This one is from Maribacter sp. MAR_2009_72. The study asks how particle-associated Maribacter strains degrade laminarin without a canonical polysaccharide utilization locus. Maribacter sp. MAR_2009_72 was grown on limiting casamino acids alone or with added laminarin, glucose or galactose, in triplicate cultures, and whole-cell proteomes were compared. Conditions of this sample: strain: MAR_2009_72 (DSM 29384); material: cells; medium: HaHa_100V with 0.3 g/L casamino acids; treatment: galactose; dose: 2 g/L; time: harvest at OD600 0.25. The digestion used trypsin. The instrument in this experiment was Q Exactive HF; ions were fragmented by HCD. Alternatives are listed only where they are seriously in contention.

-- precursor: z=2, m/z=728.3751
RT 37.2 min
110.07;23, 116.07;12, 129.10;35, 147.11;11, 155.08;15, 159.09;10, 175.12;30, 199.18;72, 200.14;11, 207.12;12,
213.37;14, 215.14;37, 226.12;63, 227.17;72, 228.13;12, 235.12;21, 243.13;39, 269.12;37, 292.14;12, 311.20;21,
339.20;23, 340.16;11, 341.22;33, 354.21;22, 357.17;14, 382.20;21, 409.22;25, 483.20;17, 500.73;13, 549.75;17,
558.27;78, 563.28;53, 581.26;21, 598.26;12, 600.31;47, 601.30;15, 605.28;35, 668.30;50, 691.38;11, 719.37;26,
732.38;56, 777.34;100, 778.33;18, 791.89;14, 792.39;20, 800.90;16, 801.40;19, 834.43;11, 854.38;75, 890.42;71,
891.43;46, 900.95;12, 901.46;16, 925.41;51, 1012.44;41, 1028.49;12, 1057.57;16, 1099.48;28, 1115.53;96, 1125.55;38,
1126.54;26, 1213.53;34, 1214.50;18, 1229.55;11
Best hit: LLNPQIGDTDNAGK
Confidence in the match: 0.90
Chemical formula: C61H102N18O23
Monoisotopic mass: 1454.7365 Da
Mass error: -0.6 ppm
Backbone bonds with an ion: 6 of 13
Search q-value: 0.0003
Observed mass: 1454.736 Da
Residues the ladder does not order: P4-Q5, G7-D8, T9-G13
Peak annotations: y1-H2O = 129.10, y1 = 147.11, a2 = 199.18, b2 = 227.17, internal-NPQ = 340.16, b3 = 341.22, y10-H2O²⁺ = 500.73, y11-NH3²⁺ = 549.75, y11²⁺ = 558.27, y6 = 605.28, precursor-H2O²⁺ = 719.37, y8 = 777.34, b8-NH3 = 834.43, y9 = 890.42, y11 = 1115.53